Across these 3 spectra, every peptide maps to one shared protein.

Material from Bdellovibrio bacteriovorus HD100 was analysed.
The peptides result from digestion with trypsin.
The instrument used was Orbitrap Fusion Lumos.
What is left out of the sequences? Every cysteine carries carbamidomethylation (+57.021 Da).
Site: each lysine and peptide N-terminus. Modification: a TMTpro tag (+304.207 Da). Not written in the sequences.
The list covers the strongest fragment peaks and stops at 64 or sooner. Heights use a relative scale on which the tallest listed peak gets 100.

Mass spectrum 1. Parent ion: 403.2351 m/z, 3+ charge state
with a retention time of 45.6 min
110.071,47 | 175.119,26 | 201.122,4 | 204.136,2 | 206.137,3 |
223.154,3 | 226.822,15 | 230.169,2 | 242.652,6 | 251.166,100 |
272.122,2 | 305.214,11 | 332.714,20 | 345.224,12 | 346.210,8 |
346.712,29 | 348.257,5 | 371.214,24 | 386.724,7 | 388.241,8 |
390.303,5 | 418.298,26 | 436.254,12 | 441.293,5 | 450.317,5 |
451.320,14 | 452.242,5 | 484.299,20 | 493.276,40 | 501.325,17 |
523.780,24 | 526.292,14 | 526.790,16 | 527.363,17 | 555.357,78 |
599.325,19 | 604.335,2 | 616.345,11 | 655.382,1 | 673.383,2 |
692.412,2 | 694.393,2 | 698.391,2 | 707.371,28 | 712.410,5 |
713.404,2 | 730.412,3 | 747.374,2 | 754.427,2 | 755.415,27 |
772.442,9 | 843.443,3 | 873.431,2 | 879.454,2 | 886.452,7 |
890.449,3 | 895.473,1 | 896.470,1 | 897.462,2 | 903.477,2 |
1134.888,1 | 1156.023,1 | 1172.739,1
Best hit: MGVDLGRR
Reliability: very strong, 99%
Other possibilities: n/a
Fragment matches:
* 175.119 = y1
* 242.652 = y4-NH3²⁺
* 251.166 = y4²⁺
* 272.122 = int. GVD
* 305.214 = tag ion
* 371.214 = y3-NH3
* 386.724 = y7²⁺
* 388.241 = y3
* 436.254 = b1
* 484.299 = y4-NH3
* 493.276 = b2
* 501.325 = y4
* 599.325 = y5-NH3
* 616.345 = y5
* 698.391 = y6-NH3
* 707.371 = b4
* 754.427 = y7-H2O
* 755.415 = y7-NH3
* 772.442 = y7

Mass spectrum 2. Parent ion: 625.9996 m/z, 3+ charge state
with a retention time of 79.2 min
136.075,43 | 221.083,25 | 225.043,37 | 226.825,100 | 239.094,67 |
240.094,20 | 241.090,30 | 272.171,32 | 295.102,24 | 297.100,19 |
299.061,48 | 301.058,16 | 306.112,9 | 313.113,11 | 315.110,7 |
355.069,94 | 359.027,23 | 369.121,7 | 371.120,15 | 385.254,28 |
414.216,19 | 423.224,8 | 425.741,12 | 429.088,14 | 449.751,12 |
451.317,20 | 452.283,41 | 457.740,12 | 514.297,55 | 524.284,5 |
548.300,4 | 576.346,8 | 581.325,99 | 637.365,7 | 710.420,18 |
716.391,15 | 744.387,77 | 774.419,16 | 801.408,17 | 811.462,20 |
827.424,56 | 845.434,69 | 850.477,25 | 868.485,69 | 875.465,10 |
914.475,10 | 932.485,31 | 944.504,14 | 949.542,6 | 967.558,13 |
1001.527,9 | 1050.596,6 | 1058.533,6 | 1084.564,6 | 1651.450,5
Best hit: FEYTVGTM(+15.99)IELPR
Reliability: very strong, 99%
Other possibilities: n/a
Fragment matches:
* 136.075 = imm Y
* 272.171 = y2
* 306.112 = int. GTM(+15.99)
* 385.254 = y3
* 452.283 = b1
* 457.740 = y8-H2O²⁺
* 514.297 = y4
* 581.325 = b2
* 710.420 = y6-CH4SO
* 716.391 = a3
* 744.387 = b3
* 774.419 = y6
* 811.462 = y7-CH4SO
* 827.424 = b4-H2O
* 845.434 = b4
* 868.485 = y8-CH4SO
* 875.465 = y7
* 914.475 = y8-H2O
* 932.485 = y8
* 944.504 = b5
* 967.558 = y9-CH4SO
* 1001.527 = b6
* 1084.564 = b7-H2O

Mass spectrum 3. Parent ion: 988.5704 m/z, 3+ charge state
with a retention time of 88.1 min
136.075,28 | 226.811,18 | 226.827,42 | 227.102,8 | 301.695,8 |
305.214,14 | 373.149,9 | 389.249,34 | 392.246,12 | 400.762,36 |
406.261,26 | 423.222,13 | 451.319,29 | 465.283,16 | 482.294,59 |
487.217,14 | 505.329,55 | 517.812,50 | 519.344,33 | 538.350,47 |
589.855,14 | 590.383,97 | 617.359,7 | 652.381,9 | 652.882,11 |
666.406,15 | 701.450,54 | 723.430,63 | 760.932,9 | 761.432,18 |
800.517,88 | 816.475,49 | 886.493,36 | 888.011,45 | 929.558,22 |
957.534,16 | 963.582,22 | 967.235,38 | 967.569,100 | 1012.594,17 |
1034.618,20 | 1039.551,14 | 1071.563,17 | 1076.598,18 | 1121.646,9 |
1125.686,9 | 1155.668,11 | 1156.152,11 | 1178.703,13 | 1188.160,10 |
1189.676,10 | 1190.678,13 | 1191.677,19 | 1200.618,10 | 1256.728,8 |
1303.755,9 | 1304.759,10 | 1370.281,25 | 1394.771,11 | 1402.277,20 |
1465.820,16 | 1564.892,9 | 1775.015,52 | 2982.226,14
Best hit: TLAPEIM(+15.99)IPLVATDKELDTLR
Reliability: very strong, 99%
Other possibilities: n/a
Fragment matches:
* 305.214 = tag ion
* 389.249 = y3
* 406.261 = b1
* 482.294 = int. PLVAT
* 487.217 = int. PEIM(+15.99)
* 519.344 = b2
* 589.855 = y7²⁺
* 590.383 = b3
* 617.359 = y5
* 816.475 = b5
* 888.011 = y13²⁺
* 929.558 = b6
* 967.235 = precursor-CH4SO³⁺
* 967.569 = precursor-CH4SO³⁺ iso1
* 1012.594 = b7-CH4SO
* 1076.598 = b7
* 1125.686 = b8-CH4SO
* 1178.703 = y7
* 1189.676 = b8
* 1190.678 = b8 iso1
* 1191.677 = b8 iso2
* 1394.771 = y9
* 1465.820 = y10
* 1564.892 = y11
* 1775.015 = y13
Likely also present: SIPVVYASSIQAELENAYGQSK [z=3] - y1 451.319, b2 505.329, y2 538.350, y3 666.406, b4 701.450, y4 723.430, b5 800.517, y5 886.493, y6 957.534, b6 963.582, b7 1034.618, b8 1121.646, y8 1200.618

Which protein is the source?
Pyruvate, phosphate dikinase (ppdK, Q6MNT6).

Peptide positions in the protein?
TLAPEIMIPLVATDKELDTLR (724-744), FEYTVGTMIELPR (762-774), MGVDLGRR (840-847).

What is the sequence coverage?
They cover 5% of the protein, 42 of its 903 residues.